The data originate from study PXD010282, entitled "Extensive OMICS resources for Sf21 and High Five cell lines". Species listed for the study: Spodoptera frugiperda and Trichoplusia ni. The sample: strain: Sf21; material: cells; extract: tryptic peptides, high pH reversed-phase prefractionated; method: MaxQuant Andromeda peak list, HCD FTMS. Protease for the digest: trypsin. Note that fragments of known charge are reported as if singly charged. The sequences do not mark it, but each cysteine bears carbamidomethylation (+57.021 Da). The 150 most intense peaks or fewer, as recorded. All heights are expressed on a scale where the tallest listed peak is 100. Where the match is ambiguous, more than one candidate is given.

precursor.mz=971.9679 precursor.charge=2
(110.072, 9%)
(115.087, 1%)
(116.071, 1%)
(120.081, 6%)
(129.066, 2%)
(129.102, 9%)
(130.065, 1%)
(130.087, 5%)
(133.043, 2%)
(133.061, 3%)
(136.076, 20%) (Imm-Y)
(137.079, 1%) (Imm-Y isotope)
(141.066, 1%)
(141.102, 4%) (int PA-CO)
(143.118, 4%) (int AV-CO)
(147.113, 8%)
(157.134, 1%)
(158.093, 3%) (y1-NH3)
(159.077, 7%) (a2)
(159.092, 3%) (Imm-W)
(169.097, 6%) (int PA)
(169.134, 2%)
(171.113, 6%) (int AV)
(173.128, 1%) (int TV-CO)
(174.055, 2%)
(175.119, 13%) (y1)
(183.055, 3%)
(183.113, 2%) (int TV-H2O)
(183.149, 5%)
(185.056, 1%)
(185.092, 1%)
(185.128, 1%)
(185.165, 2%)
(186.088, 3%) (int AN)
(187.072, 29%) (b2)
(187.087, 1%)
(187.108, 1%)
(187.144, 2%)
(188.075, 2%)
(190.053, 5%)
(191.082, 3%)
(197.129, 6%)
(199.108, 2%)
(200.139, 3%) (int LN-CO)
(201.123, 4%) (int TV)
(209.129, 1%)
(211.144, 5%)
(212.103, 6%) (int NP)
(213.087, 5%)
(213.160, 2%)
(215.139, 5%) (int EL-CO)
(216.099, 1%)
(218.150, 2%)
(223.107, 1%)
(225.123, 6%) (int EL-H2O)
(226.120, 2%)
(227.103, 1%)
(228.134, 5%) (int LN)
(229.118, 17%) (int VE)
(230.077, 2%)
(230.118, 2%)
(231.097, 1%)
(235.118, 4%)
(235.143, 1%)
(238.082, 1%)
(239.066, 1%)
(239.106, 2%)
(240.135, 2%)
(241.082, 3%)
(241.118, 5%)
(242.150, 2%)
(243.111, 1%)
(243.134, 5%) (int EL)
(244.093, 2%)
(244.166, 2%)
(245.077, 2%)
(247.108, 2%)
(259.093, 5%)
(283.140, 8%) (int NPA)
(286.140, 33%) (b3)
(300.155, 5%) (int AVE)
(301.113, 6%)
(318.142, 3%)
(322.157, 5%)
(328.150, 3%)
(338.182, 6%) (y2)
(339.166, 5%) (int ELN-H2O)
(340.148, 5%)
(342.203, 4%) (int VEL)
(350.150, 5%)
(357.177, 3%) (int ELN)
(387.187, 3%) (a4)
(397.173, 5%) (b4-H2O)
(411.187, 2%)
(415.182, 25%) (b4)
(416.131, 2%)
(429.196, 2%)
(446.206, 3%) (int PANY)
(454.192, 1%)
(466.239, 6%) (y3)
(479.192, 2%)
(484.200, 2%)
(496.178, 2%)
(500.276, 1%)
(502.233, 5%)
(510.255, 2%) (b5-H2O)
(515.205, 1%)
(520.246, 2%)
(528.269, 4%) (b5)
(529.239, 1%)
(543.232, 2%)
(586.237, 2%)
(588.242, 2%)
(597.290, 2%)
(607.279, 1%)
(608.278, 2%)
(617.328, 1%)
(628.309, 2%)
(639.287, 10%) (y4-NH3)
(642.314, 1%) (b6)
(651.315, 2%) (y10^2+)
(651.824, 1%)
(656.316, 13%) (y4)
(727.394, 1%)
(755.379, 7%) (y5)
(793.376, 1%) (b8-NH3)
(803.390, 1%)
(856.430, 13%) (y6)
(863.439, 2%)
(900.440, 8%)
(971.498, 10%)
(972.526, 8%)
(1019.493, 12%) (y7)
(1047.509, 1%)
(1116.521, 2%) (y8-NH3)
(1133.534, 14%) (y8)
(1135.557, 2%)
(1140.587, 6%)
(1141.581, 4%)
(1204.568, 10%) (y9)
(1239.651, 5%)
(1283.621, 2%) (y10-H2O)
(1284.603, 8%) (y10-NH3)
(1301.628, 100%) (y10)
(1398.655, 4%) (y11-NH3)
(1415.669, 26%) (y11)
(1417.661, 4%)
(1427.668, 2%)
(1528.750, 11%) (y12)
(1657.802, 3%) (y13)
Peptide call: DAVELNPANYTVW[+3.9949]QYR (high)
Modifications: oxidation to kynurenine on W13 | Formula: C87H127N23O28 | Calculated monoisotopic mass: 1941.9221 Da | Explained intensity: 66% | Bonds covered: 14 of 15 | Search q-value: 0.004